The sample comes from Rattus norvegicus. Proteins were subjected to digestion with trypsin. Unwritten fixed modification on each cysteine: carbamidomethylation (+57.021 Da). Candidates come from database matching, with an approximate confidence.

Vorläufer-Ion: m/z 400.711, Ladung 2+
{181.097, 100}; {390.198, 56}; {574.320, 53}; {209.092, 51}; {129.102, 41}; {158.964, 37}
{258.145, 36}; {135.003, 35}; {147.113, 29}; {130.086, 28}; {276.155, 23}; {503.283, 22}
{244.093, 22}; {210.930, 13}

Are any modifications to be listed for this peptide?
No.

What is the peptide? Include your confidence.
EPALNEK
Conf.: 99%

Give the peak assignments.
390.198 (y3), 574.320 (y5), 209.092 (b2-H2O), 129.102 (y1-H2O), 258.145 (y2-H2O), 147.113 (y1), 130.086 (y1-NH3), 276.155 (y2), 503.283 (y4), 244.093 (internal-NE)

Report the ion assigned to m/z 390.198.
mz=390.198; ion=y3; description=the last 3 residues (NEK), charge 1+

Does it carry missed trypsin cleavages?
No.

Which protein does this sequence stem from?
Na(+)/H(+) exchange regulatory cofactor NHE-RF3 (Pdzk1, Q9JJ40), residues 111 to 117; number of other genes with the same peptide: 2.

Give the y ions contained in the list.
y1, y2, y3, y4 and y5.